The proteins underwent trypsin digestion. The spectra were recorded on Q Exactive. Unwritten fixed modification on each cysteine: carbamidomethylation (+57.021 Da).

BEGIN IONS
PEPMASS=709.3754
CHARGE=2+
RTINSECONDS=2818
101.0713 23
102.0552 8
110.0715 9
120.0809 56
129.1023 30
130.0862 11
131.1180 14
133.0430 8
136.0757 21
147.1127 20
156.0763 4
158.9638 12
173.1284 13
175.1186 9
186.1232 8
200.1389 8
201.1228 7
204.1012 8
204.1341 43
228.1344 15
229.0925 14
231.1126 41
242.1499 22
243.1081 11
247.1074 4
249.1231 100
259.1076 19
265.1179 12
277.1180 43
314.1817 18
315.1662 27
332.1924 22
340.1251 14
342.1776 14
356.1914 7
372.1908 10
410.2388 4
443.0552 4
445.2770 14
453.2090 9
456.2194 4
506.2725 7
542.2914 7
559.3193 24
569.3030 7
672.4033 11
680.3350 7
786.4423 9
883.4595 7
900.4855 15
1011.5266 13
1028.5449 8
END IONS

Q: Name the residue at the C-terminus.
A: The residue is lysine (K).

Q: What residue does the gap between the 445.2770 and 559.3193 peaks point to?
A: The gap is 114.0423, which matches asparagine (N), residue mass 114.0429.

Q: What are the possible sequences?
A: EFLQNNLNLQGK
Assignment confidence: 0.99

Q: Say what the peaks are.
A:
147.1127 y1
204.1341 y2
332.1924 y3
445.2770 y4
559.3193 y5
672.4033 y6
786.4423 y7
900.4855 y8
1028.5449 y9
277.1180 b2
129.1023 y1-18
130.0862 y1-17
186.1232 y2-18
314.1817 y3-18
315.1662 y3-17
542.2914 y5-17
883.4595 y8-17
1011.5266 y9-17
259.1076 b2-18
372.1908 b3-18
102.0552 a1
249.1231 a2
200.1389 int(NL-28)
228.1344 int(NL)
229.0925 int(NN)
242.1499 int(LQ)
243.1081 int(QN)
342.1776 int(NNL)
356.1914 int(LQN)
456.2194 int(NNLN)
101.0713 immonium Q
120.0809 immonium F

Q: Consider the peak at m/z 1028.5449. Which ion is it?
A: Peak at m/z 1028.5449, assigned y9: the last 9 residues (QNNLNLQGK), charge 1+.

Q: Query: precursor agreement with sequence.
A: +0.1 ppm, based on a calculated m/z of 709.3753.